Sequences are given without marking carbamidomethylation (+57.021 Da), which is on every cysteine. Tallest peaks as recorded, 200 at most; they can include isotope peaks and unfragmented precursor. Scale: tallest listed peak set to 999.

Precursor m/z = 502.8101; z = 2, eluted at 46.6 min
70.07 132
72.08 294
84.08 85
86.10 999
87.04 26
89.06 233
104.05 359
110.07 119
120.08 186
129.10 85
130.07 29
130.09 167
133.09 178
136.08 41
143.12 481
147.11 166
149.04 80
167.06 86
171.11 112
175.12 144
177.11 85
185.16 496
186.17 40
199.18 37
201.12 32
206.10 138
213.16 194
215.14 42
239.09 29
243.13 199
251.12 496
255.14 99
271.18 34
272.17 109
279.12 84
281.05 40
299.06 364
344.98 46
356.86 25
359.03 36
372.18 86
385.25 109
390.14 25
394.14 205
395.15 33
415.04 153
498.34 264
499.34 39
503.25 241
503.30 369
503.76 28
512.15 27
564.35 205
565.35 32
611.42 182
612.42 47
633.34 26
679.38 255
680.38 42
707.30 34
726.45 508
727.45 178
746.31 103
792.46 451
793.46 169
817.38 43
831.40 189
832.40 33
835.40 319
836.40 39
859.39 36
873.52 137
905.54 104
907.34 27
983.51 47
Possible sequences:
- VLIDYLLR, probability 98%
Modified residues: none
Molecular formula: C48H81N11O12
Theoretical neutral mass: 1003.6066 Da
Error: -1.0 ppm
Share of listed intensity explained: 30%
Cleavages seen: 5 of 7
From protein: Innexin (inx, A0A9P0HJ17)
Observed mass: 1003.606 Da
Stretches of unproven order: Y5-L7
Assignments: 86.10 -> imm L/I | 185.16 -> a2 | 792.46 -> y6 | 72.08 -> imm V | 679.38 -> y5 | 564.35 -> y4 | 213.16 -> b2 | 793.46 -> y6 isotope | 175.12 -> y1 | 905.54 -> y7 | 680.38 -> y5 isotope | 136.08 -> imm Y | 186.17 -> a2 isotope | 271.18 -> y2-NH3

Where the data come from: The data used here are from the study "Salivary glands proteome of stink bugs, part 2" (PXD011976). Sample: Nezara viridula. Digest: trypsin. Run on Q Exactive Plus.